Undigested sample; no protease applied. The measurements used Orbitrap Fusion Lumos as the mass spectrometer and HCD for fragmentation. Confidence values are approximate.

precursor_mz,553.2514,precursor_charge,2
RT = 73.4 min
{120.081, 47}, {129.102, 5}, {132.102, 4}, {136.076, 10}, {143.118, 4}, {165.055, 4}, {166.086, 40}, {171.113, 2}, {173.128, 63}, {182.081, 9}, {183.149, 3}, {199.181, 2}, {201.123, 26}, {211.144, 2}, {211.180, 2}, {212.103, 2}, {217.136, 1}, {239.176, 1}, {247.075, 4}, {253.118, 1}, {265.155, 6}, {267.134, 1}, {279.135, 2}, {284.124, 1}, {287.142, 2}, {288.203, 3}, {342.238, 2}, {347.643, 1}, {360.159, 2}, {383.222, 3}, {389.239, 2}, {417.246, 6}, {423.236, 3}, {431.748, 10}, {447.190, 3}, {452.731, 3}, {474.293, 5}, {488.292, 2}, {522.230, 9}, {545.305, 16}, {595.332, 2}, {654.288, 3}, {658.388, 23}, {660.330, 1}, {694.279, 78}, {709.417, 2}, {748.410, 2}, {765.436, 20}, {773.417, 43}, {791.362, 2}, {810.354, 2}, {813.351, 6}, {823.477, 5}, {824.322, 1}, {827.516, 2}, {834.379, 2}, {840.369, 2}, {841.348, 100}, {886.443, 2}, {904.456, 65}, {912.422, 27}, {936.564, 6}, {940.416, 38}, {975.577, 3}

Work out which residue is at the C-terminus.
Phenylalanine, symbol F.

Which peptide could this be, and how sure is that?
1. RSYDGDFVF [98%]

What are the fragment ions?
120.081 = immonium F; 136.076 = immonium Y; 166.086 = y1; 265.155 = y2; 347.643 = b6^2+; 522.230 = b4; 694.279 = b6; 813.351 = a7; 824.322 = b7-NH3; 841.348 = b7; 912.422 = a8; 940.416 = b8

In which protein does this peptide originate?
Protein O-mannosyl-transferase TMTC4 (TMTC4, Q5T4D3), residues 36 to 44.

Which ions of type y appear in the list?
y1 and y2.